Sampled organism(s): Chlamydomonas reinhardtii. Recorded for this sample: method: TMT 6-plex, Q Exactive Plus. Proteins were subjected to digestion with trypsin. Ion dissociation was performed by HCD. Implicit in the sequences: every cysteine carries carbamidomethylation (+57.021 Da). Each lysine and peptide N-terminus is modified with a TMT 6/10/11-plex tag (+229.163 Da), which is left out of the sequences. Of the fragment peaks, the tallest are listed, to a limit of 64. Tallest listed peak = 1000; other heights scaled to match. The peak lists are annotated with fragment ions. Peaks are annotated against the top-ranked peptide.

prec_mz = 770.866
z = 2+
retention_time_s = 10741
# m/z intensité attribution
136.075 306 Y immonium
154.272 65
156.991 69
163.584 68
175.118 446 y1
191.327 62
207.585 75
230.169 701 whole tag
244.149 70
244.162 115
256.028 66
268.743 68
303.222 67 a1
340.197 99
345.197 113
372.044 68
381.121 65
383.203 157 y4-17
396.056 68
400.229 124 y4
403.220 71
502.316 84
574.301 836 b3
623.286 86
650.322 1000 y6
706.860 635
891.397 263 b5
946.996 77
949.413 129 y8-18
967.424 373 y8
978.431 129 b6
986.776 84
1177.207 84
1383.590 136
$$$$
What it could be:
  TQDW[Oxidation]DSYPAGR - 75%